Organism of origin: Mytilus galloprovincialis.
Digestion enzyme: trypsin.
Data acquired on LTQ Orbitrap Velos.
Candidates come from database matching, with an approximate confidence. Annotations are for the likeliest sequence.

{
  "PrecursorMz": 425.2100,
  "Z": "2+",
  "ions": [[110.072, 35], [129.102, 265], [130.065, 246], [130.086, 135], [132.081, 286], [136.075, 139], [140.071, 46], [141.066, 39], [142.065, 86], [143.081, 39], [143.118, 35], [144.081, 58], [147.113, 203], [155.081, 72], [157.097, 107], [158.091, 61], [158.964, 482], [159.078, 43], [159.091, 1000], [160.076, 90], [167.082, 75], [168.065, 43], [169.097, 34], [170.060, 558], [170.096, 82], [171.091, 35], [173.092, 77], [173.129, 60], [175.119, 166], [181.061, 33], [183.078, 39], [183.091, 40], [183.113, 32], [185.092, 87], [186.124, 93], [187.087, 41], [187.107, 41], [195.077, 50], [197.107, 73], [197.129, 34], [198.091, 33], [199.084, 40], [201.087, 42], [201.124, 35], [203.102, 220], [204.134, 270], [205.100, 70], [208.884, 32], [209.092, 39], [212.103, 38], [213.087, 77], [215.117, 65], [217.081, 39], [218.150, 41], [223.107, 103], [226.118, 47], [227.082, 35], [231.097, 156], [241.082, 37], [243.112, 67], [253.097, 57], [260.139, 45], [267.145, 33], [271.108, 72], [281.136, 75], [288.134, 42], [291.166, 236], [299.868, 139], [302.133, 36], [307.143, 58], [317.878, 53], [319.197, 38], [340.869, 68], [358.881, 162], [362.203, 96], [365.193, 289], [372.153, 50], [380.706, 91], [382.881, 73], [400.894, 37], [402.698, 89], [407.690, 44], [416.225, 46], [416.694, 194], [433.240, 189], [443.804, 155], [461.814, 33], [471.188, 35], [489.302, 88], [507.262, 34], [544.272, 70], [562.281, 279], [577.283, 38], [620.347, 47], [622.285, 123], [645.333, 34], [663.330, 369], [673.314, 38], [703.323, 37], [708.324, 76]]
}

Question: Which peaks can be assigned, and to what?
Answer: 147.113 = y1+ +K; 204.134 = y2+ +G; 291.166 = y3+ +S; 362.203 = y4+ +A; 433.240 = y5+ +A; 562.281 = y6+ +E; 663.330 = y7+ +T; 288.134 = b2+ +WT; 129.102 = y1-H2O+; 130.086 = y1-NH3+; 186.124 = y2-H2O+; 187.107 = y2-NH3+; 173.092 = y4-NH3++; 544.272 = y6-H2O+; 260.139 = a2+; 416.694 = precursor-NH3++; 302.133 = int(TEA); 159.091 = immonium W

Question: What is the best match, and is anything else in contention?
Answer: WTEAASGK
Chance of being right: 0.99

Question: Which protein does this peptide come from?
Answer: Succinate-semialdehyde dehydrogenase (MGAL_10B030456, A0A8B6FPV6), residues 51 to 58.

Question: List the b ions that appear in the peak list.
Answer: b2.

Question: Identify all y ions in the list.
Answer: y1, y2, y3, y4, y5, y6 and y7.